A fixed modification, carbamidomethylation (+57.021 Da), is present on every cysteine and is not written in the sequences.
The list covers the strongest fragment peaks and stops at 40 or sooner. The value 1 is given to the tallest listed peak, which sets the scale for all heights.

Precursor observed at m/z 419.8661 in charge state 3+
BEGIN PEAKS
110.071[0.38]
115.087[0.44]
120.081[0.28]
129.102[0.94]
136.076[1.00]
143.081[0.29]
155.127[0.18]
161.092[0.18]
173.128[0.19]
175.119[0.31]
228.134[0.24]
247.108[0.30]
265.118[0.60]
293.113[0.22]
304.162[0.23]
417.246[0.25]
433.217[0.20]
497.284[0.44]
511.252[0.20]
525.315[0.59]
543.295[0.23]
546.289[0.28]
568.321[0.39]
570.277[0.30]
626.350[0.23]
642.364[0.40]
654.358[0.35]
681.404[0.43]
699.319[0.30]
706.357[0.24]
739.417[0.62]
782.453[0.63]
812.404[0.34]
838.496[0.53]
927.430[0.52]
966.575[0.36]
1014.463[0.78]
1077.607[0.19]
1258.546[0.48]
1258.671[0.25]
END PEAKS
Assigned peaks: 155.127 (y_1 +K[Label:13C(6)15N(2)]) | 433.217 (y_3 +YD) | 570.277 (y_4 +H) | 699.319 (y_5 +E) | 812.404 (y_6 +L) | 927.430 (y_7 +D) | 1014.463 (y_8 +S) | 143.081 (b_2 +AA) | 115.087 (a_2) | 110.071 (Imm-H) | 136.076 (Imm-Y)
Proposed peptides: {"AATSDLEHYDK[Label:13C(6)15N(2)]": "99%"}
Mods: a heavy SILAC label on K11
Chemical formula: C47[13C]6H80N12[15N]2O21
Calculated mass: 1256.5764 Da
Mass error: +0.0 ppm
Source protein: Nucleobindin-2 (NUCB2, P80303)
Position in protein: 161-171
Species: Homo sapiens
Residues the ladder does not order: Y9-D10

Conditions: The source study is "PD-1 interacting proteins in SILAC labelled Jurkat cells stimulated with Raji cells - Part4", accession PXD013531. Sample origin: Homo sapiens. Sample details: strain: Jurkat T cells with heavy-labelled Raji B cells; material: PD-1-OST affinity-purified complexes from cell lysate; extract: Strep-Tactin affinity purification. The proteins underwent trypsin digestion. Run on Orbitrap Fusion Lumos. Fragment peaks have been charge-reduced to 1+ wherever their charge could be determined.